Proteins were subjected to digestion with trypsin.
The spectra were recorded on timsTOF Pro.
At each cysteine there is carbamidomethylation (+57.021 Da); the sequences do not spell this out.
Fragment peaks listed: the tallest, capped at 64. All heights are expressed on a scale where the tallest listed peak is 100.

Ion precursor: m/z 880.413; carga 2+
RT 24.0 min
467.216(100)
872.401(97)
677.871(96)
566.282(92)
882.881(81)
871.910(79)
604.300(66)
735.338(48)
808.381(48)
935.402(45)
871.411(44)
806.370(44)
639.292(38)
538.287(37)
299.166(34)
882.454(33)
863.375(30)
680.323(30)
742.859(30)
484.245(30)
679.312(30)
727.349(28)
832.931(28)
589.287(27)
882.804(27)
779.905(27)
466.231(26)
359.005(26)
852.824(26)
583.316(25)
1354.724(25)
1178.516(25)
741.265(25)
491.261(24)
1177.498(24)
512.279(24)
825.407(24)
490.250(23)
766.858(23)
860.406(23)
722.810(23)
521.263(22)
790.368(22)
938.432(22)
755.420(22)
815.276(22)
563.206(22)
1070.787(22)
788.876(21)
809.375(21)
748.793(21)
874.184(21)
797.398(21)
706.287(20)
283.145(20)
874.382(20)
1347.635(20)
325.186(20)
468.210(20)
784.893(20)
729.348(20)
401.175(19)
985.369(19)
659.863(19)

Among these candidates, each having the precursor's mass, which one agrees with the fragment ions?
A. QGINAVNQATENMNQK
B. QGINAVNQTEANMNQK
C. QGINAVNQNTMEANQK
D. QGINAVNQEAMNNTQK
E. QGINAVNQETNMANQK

Candidate D, QGINAVNQEAMNNTQK.

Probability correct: 99%
Ions assigned: b3 (299.166) | b5-H2O (466.231) | b5-NH3 (467.216) | y8 2+ (468.210) | b5 (484.245) | y4 (490.250) | b6-NH3 (566.282) | b6 (583.316) | y5 (604.300) | b7-NH3 (680.323) | y13-NH3 2+ (722.810) | y6 (735.338) | y7 (806.370) | b8-NH3 (808.381) | b8 (825.407) | prec-H2O 2+ (871.411) | prec-NH3 2+ (871.910) | y8 (935.402) | y10 (1177.498) | y12 (1347.635)